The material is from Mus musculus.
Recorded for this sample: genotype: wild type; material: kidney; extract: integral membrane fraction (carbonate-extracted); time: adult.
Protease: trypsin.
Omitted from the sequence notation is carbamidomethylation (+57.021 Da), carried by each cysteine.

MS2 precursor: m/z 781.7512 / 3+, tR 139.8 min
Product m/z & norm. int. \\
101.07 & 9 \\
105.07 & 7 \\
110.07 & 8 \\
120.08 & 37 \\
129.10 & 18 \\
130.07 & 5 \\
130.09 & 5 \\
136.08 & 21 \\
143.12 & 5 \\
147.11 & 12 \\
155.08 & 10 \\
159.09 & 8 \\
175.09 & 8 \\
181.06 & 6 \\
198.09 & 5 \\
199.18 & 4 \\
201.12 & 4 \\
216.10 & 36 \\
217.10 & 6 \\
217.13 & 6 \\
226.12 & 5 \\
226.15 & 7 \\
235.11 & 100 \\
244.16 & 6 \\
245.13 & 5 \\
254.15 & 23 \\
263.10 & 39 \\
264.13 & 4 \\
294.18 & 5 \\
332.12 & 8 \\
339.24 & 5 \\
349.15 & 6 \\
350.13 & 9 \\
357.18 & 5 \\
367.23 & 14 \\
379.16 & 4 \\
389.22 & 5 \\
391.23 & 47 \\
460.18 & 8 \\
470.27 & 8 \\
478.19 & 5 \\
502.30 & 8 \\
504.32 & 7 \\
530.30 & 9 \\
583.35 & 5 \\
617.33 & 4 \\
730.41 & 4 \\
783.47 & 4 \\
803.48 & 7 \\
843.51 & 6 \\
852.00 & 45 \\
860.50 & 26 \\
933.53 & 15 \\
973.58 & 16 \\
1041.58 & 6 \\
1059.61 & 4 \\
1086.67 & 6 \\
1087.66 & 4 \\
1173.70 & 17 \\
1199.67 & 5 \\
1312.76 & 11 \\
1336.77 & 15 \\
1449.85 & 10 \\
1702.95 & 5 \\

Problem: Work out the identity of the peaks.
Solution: 147.11 y1 +K, 294.18 y2 +F, 391.23 y3 +P, 504.32 y4 +L, 803.48 y7 +GNK, 860.50 y8 +G, 973.58 y9 +L, 1086.67 y10 +L, 1173.70 y11 +S, 1336.77 y12 +Y, 1449.85 y13 +L, 852.00 y16++ +PGV, 933.53 y17++ +Y, 263.10 b2 +DF, 350.13 b3 +S, 478.19 b4 +Q, 129.10 y1-H2O, 130.09 y1-NH3, 332.12 b3-H2O, 460.18 b4-H2O, 235.11 a2, 155.08 internal PG, 198.09 internal SQ-H2O, 201.12 internal SL, 216.10 internal SQ, 217.13 internal PF-CO, 245.13 internal PF, 254.15 internal PGV, 339.24 internal KLP, 367.23 internal PGVL, 379.16 internal SQY, 530.30 internal PGVLY, 617.33 internal PGVLYS, 101.07 imm. Q, 120.08 imm. F, 136.08 imm. Y, 217.10 internal SQ iso1

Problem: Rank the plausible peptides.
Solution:
1) DFSQYPGVLYSLLGGNKLPFK (0.99)

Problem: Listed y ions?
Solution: y1, y2, y3, y4, y7, y8, y9, y10, y11, y12, y13, y16 and y17.

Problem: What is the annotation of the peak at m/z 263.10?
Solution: mz=263.10; ion=b2; description=the first 2 residues (DF), charge 1+

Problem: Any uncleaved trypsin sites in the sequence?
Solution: It contains 1, located after K17.